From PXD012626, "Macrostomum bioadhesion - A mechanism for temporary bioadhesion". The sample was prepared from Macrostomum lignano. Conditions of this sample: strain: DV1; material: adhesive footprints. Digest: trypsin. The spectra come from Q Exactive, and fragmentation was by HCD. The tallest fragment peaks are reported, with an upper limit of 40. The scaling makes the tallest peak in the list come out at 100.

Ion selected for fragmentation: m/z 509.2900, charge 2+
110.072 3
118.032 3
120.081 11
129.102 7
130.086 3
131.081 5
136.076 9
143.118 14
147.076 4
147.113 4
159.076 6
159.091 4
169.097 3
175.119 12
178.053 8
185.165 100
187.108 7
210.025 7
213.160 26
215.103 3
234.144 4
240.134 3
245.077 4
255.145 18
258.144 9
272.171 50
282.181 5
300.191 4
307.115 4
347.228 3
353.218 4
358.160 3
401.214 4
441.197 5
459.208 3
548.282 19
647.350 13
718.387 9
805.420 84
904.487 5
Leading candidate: LVSAVFEPR
Match confidence: 99%
Precursor error: -0.0 ppm | Share of listed intensity explained: 81% | Backbone bonds with an ion: 8 of 8 | Neutral mass: 1016.565 Da | Order taken from the database: none
Identified fragments: a(2)+ = 185.165 | y(7)+ = 805.420 | y(2)+ = 272.171 | b(2)+ = 213.160 | y(4)+ = 548.282 | y(2)-NH3+ = 255.145 | y(5)+ = 647.350 | y(1)+ = 175.119 | imm. F = 120.081 | y(6)+ = 718.387 | internal VSA = 258.144 | internal VS = 187.108 | internal SA = 159.076 | y(8)+ = 904.487 | internal SA-CO = 131.081 | b(3)-H2O+ = 282.181 | y(3)+ = 401.214 | b(4)-H2O+ = 353.218 | b(3)+ = 300.191 | internal VSA-H2O = 240.134 | internal VS-H2O = 169.097